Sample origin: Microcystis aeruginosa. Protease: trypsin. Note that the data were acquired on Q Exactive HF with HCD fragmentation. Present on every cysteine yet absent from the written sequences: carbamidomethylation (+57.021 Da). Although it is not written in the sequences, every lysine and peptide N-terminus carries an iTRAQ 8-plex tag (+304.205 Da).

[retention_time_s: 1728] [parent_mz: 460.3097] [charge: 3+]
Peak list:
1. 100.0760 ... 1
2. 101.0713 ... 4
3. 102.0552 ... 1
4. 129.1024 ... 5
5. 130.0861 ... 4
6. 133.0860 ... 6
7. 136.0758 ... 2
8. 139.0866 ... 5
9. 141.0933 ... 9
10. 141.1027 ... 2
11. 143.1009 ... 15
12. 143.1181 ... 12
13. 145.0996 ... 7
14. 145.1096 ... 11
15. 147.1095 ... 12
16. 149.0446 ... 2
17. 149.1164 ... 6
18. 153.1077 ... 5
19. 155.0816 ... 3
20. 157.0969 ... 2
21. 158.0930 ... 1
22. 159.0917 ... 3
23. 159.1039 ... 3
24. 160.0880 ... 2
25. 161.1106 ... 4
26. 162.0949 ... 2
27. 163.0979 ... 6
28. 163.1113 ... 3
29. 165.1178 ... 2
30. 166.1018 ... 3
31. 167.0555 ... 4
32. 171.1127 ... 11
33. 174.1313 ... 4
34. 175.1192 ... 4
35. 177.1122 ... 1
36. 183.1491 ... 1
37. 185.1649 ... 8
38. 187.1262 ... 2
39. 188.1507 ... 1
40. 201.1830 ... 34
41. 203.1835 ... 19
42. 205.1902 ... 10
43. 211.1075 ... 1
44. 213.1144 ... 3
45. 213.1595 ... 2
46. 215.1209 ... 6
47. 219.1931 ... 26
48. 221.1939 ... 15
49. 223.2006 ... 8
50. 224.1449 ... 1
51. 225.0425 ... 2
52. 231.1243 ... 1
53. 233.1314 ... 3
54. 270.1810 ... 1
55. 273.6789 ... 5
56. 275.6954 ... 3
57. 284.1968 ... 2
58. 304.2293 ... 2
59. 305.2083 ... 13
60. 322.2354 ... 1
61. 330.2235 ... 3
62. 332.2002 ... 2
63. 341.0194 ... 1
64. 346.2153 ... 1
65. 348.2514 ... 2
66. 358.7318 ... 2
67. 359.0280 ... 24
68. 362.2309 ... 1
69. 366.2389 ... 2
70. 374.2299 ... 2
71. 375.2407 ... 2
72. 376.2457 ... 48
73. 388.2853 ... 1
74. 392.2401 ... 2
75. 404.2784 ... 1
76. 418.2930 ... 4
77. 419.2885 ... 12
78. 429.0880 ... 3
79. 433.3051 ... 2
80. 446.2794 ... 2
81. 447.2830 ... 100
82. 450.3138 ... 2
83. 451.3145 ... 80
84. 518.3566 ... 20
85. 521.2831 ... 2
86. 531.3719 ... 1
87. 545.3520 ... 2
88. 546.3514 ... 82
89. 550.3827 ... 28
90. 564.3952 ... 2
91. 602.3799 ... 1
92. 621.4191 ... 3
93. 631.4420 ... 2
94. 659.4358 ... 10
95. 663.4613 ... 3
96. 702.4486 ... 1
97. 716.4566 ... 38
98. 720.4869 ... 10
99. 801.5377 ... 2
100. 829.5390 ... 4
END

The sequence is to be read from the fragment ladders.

Precursor m/z 460.3097 at 3+ works out to 1377.907 Da neutral mass.

y ladder (C-terminus first), start = water + proton (19.018):
y1 451.3145: +432.2967 = K(+304.21)
y2 550.3827: +99.0682 = V
y3 663.4613: +113.0786 = L/I
y4 720.4869: +57.0256 = G
Subtract the last y ion from the whole peptide (MH+): 658.43 = residues not identified by this step

b series from the N-terminal end, starting value H+ (1.007):
b1 376.2457: +375.2384 = A with the terminal +304.21
b2 447.2830: +71.0373 = A
b3 546.3514: +99.0684 = V
b4 659.4358: +113.0844 = L/I
b5 716.4566: +57.0208 = G
b6 829.5390: +113.0824 = L/I
Gap between the last b ion and the whole peptide (MH+, less water): 531.36 = possibly K(+304.21) + V

The peptide that matches is AAVIGLVK, with a calculated mass of 1377.917 Da. The masses do not tell L from I, so that choice is not read from the ladders.

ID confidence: high
Peak assignments: 451.3145 is y_1, 550.3827 is y_2, 275.6954 is y_2 2+, 663.4613 is y_3, 720.4869 is y_4, 376.2457 is b_1, 447.2830 is b_2, 546.3514 is b_3, 659.4358 is b_4, 716.4566 is b_5, 829.5390 is b_6, 433.3051 is y_1-H2O, 348.2514 is a_1, 419.2885 is a_2, 518.3566 is a_3, 631.4420 is a_4, 143.1181 is int. AV-CO, 171.1127 is int. AV, 185.1649 is int. VI-CO, 213.1595 is int. VI, 270.1810 is int. VIG, 284.1968 is int. AVI, 305.2083 is whole tag